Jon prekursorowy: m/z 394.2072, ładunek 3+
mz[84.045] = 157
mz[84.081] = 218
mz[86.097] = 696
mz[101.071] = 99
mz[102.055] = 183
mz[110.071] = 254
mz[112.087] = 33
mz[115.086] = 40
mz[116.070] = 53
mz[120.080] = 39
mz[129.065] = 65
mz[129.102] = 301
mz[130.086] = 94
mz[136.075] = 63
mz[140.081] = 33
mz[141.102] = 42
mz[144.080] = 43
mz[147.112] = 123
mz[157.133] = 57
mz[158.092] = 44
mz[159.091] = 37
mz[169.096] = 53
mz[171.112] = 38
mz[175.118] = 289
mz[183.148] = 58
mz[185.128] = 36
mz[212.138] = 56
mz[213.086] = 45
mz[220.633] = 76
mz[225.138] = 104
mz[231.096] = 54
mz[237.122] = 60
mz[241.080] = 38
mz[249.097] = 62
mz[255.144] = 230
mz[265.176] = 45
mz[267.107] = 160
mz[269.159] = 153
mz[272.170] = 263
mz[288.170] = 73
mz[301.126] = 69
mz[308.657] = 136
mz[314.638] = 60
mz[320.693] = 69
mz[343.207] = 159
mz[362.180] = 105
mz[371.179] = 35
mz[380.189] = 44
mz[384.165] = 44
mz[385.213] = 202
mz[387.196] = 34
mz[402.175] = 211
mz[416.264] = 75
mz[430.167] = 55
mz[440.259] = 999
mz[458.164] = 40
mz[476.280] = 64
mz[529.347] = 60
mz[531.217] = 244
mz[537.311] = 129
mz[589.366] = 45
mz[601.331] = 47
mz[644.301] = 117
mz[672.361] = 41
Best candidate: TYHELPPAPR
Reliability: very high
Modifications: none
Formula: C54H81N15O15
Calculated monoisotopic mass: 1179.6037 Da
Matched intensity: 66%
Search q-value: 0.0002
From protein: Type 2 DNA topoisomerase 6 subunit B (top6B, A0A0K2GCK6)
Protein positions: 266-275
Protein's organism: Nitrospira moscoviensis
Neutral mass: 1179.600 Da
Order taken from the database: T1-H3
What each peak is:
mz[84.045] = 157 Imm-E-H2O
mz[84.081] = 218 ?
mz[86.097] = 696 Imm-L/I
mz[101.071] = 99 ?
mz[102.055] = 183 Imm-E
mz[110.071] = 254 Imm-H
mz[112.087] = 33 Imm-R-NH3
mz[115.086] = 40 ?
mz[116.070] = 53 ?
mz[120.080] = 39 ?
mz[129.065] = 65 ?
mz[129.102] = 301 ?
mz[130.086] = 94 ?
mz[136.075] = 63 Imm-Y
mz[140.081] = 33 ?
mz[141.102] = 42 internal PA-CO
mz[144.080] = 43 ?
mz[147.112] = 123 ?
mz[157.133] = 57 ?
mz[158.092] = 44 y1-NH3
mz[159.091] = 37 ?
mz[169.096] = 53 internal PA
mz[171.112] = 38 ?
mz[175.118] = 289 y1
mz[183.148] = 58 ?
mz[185.128] = 36 ?
mz[212.138] = 56 ?
mz[213.086] = 45 ?
mz[220.633] = 76 y4++
mz[225.138] = 104 ?
mz[231.096] = 54 ?
mz[237.122] = 60 a2
mz[241.080] = 38 ?
mz[249.097] = 62 internal HE-H2O
mz[255.144] = 230 y2-NH3
mz[265.176] = 45 ?
mz[267.107] = 160 internal HE
mz[269.159] = 153 y5++
mz[272.170] = 263 y2
mz[288.170] = 73 ?
mz[301.126] = 69 internal YH
mz[308.657] = 136 ?
mz[314.638] = 60 ?
mz[320.693] = 69 ?
mz[343.207] = 159 y3
mz[362.180] = 105 internal HEL-H2O
mz[371.179] = 35 b6++
mz[380.189] = 44 internal HEL
mz[384.165] = 44 b3-H2O
mz[385.213] = 202 ?
mz[387.196] = 34 ?
mz[402.175] = 211 b3
mz[416.264] = 75 ?
mz[430.167] = 55 internal YHE
mz[440.259] = 999 y4
mz[458.164] = 40 ?
mz[476.280] = 64 ?
mz[529.347] = 60 ?
mz[531.217] = 244 b4
mz[537.311] = 129 y5
mz[589.366] = 45 ?
mz[601.331] = 47 ?
mz[644.301] = 117 b5
mz[672.361] = 41 ?

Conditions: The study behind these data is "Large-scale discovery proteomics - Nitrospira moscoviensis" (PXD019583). The sample was sourced from Nitrospira moscoviensis. Conditions of this sample: run type: fraction series; strain: M-1; genome: NZ_CP011801.1; material: cells; medium: NOB mineral salts medium with nitrite; setting: membrane bioreactor, steady state; extract: soluble protein fraction, high pH reversed-phase fractionated; fraction: high pH fraction 3. Cleavage enzyme: trypsin. Measured on Q Exactive.